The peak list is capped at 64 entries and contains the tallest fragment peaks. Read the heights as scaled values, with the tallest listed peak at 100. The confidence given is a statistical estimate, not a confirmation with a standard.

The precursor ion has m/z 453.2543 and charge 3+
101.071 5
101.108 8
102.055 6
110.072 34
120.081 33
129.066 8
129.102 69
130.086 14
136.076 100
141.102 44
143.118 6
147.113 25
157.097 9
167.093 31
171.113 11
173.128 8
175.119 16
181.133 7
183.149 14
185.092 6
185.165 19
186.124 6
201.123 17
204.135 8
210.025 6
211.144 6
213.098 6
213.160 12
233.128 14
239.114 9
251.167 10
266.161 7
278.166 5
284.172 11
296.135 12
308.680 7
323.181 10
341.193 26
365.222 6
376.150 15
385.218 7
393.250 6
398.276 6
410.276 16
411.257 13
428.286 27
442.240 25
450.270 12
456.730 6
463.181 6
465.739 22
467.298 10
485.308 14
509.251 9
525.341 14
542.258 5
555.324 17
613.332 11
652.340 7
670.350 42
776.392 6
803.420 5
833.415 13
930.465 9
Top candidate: KVLSPYDLTH(+57.02)K (75%)
Fragment assignments:
101.071 5 unassigned
101.108 8 a1+
102.055 6 unassigned
110.072 34 immonium H
120.081 33 unassigned
129.066 8 unassigned
129.102 69 y1-H2O+
130.086 14 y1-NH3+
136.076 100 immonium Y
141.102 44 unassigned
143.118 6 unassigned
147.113 25 y1+
157.097 9 int(SP-CO)
167.093 31 unassigned
171.113 11 unassigned
173.128 8 int(LS-CO)
175.119 16 unassigned
181.133 7 unassigned
183.149 14 unassigned
185.092 6 int(SP)
185.165 19 int(VL-CO)
186.124 6 unassigned
201.123 17 int(LS)
204.135 8 unassigned
210.025 6 unassigned
211.144 6 b2-NH3+
213.098 6 unassigned
213.160 12 int(VL)
233.128 14 unassigned
239.114 9 unassigned
251.167 10 unassigned
266.161 7 unassigned
278.166 5 y4++
284.172 11 unassigned
296.135 12 int(TH(+57.02))
308.680 7 unassigned
323.181 10 y2-H2O+
341.193 26 y2+
365.222 6 unassigned
376.150 15 int(PYD)
385.218 7 unassigned
393.250 6 unassigned
398.276 6 unassigned
410.276 16 b4-H2O+
411.257 13 b4-NH3+
428.286 27 b4+
442.240 25 y3+
450.270 12 unassigned
456.730 6 y7-H2O++
463.181 6 int(SPYD)
465.739 22 y7++
467.298 10 unassigned
485.308 14 unassigned
509.251 9 y8++
525.341 14 b5+
542.258 5 unassigned
555.324 17 y4+
613.332 11 unassigned
652.340 7 y5-H2O+
670.350 42 y5+
776.392 6 unassigned
803.420 5 unassigned
833.415 13 y6+
930.465 9 y7+

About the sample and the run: Organism: Homo sapiens. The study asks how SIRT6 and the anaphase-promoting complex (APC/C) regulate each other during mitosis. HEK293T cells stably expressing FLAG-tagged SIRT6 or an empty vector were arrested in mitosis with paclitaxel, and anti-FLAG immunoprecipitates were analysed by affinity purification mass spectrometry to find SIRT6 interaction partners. Protease: trypsin. The peptide ions were fragmented by HCD; the mass spectrometer was Q Exactive HF.